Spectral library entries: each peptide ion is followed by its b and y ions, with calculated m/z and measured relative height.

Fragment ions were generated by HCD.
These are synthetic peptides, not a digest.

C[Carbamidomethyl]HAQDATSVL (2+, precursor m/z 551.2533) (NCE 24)
132.102  35 [y1], 231.170  35 [y2], 298.097  3 [b2], 318.202  5 [y3], 342.132  17 [b6^2]
392.656  11 [b7^2], 419.250  3 [y4], 436.172  13 [b8^2], 485.706  9 [b9^2], 497.193  3 [b4]
612.219  7 [b5], 683.257  21 [b6], 784.304  30 [b7], 871.336  100 [b8], 970.405  38 [b9]

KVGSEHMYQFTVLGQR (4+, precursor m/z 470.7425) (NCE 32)
175.119  19 [y1], 228.171  3 [b2], 237.145  9 [y4^2], 303.178  5 [y2], 319.666  4 [b6^2]
360.199  85 [y3], 385.187  9 [b7^2], 436.873  3 [b11^3], 466.718  15 [b8^2], 473.283  100 [y4]
530.748  47 [b9^2], 569.284  5 [b15^3], 572.352  39 [y5], 604.282  16 [b10^2], 638.326  10 [b6]
654.806  8 [b11^2], 673.399  5 [y6], 769.366  5 [b7], 932.429  11 [b8], 1060.488  4 [b9]

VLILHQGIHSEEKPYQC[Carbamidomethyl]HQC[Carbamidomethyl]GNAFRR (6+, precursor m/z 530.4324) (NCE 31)
175.119  27 [y1], 213.160  86 [b2], 326.244  13 [b3], 360.699  7 [y6^2], 382.518  7 [y9^3]
435.861  5 [y10^3], 440.714  21 [y7^2], 504.743  44 [y8^2], 532.902  11 [y12^3], 565.253  100 [y13^3]
573.273  53 [y9^2], 607.951  16 [y14^3], 650.965  12 [y15^3], 653.288  41 [y10^2], 693.979  6 [y16^3]
717.317  51 [y11^2], 722.990  52 [y17^3], 768.676  24 [y18^3], 798.849  18 [y12^2], 825.378  24 [y20^3]
847.375  95 [y13^2], 868.064  16 [y21^3], 911.423  7 [y14^2]

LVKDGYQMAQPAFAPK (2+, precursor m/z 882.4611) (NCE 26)
147.113  9 [y1], 244.166  55 [y2], 315.203  26 [y3], 456.282  9 [b4], 462.271  9 [y4]
630.361  56 [y6], 676.366  9 [b6], 776.385  100 [y14^2], 825.919  12 [y15^2], 829.457  23 [y8]
960.497  27 [y9], 1006.503  10 [b9], 1088.556  25 [y10], 1134.561  23 [b10], 1308.641  11 [y12]
1423.667  24 [y13], 1520.757  23 [b14]

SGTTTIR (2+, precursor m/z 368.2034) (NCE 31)
145.061  27 [b2], 175.119  53 [y1], 246.108  10 [b3], 288.203  22 [y2], 389.251  89 [y3]
490.298  100 [y4], 591.346  50 [y5], 648.367  35 [y6]

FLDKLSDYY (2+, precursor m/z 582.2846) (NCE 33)
182.081  100 [y1], 261.160  23 [b2], 345.145  28 [y2], 376.187  10 [b3], 410.216  5 [b7^2]
460.171  1 [y3], 504.282  10 [b4], 547.203  2 [y4], 617.366  21 [b5], 660.288  3 [y5]
704.398  8 [b6], 788.383  9 [y6], 819.425  48 [b7], 903.409  49 [y7], 982.488  12 [b8]
1016.494  12 [y8]

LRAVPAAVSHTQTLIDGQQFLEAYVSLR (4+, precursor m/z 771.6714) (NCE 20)
175.119  7 [y1], 288.203  12 [y2], 375.235  29 [y3], 474.303  23 [y4], 475.769  4 [y8^2]
549.303  7 [y9^2], 552.320  2 [b11^2], 613.332  9 [y10^2], 616.349  3 [b12^2], 620.343  11 [b18^3]
637.367  42 [y5], 663.029  55 [b19^3], 666.873  9 [b13^2], 677.362  2 [y11^2], 708.404  51 [y6]
712.052  72 [b20^3], 723.415  42 [b14^2], 740.387  5 [y19^3], 749.746  16 [b21^3], 763.386  19 [y13^2]
769.397  3 [y20^3], 779.957  100 [b15^2], 792.760  19 [b22^3], 816.440  14 [b23^3], 837.446  74 [y7]
865.981  17 [b17^2], 870.794  3 [b24^3], 876.470  3 [y15^2], 930.010  39 [b18^2], 950.531  43 [y8]
994.040  41 [b19^2], 1067.574  21 [b20^2], 1097.599  23 [y9], 1224.156  3 [b23^2], 1225.658  7 [y10]

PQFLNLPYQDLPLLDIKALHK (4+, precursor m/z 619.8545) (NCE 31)
147.113  8 [y1], 226.119  18 [b2], 284.172  8 [y2], 355.240  8 [y6^2], 373.187  24 [b3]
397.256  2 [y3], 468.293  9 [y4], 469.295  7 [y8^2], 486.271  19 [b4], 525.837  3 [y9^2]
574.364  72 [y10^2], 588.673  64 [y15^3], 596.388  9 [y5], 600.314  76 [b5], 626.368  5 [y16^3]
630.906  22 [y11^2], 688.419  32 [y12^2], 709.472  10 [y6], 713.398  100 [b6], 752.448  37 [y13^2]
810.451  4 [b7], 824.499  16 [y7], 833.980  30 [y14^2], 882.506  42 [y15^2], 937.583  15 [y8]
1050.667  3 [y9], 1147.720  41 [y10], 1260.804  4 [y11], 1375.831  5 [y12]